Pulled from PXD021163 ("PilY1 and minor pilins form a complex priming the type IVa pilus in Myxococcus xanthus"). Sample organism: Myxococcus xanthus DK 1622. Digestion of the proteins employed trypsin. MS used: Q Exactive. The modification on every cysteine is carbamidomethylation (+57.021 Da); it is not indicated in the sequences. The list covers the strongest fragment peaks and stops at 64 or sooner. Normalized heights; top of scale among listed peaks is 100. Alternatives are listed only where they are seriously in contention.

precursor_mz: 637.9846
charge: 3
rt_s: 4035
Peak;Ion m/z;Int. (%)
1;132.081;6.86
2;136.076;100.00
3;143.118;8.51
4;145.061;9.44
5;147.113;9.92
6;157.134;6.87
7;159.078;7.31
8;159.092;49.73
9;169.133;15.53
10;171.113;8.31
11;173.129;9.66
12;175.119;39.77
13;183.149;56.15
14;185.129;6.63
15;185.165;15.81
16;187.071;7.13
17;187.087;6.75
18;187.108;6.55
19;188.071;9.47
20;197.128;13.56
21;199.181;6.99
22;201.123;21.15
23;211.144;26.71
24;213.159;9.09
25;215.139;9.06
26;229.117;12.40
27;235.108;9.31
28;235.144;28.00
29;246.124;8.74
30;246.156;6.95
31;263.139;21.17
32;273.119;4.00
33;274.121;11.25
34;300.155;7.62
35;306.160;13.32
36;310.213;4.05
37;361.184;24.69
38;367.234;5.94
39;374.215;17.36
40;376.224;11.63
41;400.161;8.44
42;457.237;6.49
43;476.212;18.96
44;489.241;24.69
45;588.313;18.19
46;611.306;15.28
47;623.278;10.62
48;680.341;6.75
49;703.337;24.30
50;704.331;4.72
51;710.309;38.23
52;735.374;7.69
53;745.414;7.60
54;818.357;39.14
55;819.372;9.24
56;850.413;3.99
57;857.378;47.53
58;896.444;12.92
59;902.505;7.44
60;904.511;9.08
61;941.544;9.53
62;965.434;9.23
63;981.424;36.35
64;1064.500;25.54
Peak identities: y1 +R at 175.119, y2 +A at 246.156, y3 +Q at 374.215, y4 +D at 489.241, y5 +V at 588.313, y6 +D at 703.337, y7 +D at 818.357, y8 +Y at 981.424, b2 +YV at 263.139, b3 +I at 376.224, a2 at 235.144, internal-TGN at 273.119, imm Y at 136.076
Peptide candidates:
* YVIVATGNIYDDVDQAR | 0.99
Elemental formula: C84H130N22O29
Mass error: -2.8 ppm
Matched intensity: 35%
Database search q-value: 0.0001
Protein's organism: Myxococcus xanthus
Neutral mass: 1910.932 Da